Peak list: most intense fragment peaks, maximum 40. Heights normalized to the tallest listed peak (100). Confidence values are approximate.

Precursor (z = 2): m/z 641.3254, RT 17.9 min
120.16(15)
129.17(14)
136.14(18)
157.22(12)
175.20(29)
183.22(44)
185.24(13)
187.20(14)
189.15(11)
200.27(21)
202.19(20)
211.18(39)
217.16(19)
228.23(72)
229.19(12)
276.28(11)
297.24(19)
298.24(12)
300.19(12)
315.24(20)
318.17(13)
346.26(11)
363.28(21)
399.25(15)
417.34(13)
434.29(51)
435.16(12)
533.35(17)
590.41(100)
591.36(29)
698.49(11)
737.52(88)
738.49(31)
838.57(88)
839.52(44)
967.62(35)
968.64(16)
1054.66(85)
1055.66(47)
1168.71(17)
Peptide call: LNSETFGVASTR
Assignment confidence: 99%
Molecular formula: C54H88N16O20
Error: +0.1 ppm
Bond coverage: 11 of 11
Observed mass: 1280.636 Da
Fragment assignments:
120.16(15) immonium F
129.17(14) ?
136.14(18) ?
157.22(12) y1-H2O
175.20(29) y1
183.22(44) ?
185.24(13) ?
187.20(14) ?
189.15(11) ?
200.27(21) a2
202.19(20) ?
211.18(39) b2-NH3
217.16(19) ?
228.23(72) b2
229.19(12) ?
276.28(11) y2
297.24(19) b3-H2O
298.24(12) ?
300.19(12) ?
315.24(20) b3
318.17(13) ?
346.26(11) y3-NH3
363.28(21) y3
399.25(15) ?
417.34(13) y4-NH3
434.29(51) y4
435.16(12) y4 13C
533.35(17) y5
590.41(100) y6
591.36(29) y6 13C
698.49(11) ?
737.52(88) y7
738.49(31) y7 13C
838.57(88) y8
839.52(44) y8 13C
967.62(35) y9
968.64(16) y9 13C
1054.66(85) y10
1055.66(47) y10 13C
1168.71(17) y11

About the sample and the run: The sample originates from Apis mellifera. Recorded for this sample: material: hemocytes; extract: cell-surface tryptic shaving peptides. Protein cleavage by trypsin. Which instrument and fragmentation? Orbitrap Exploris 240 and HCD. MS2 resolution: low (0.5 m/z tolerance).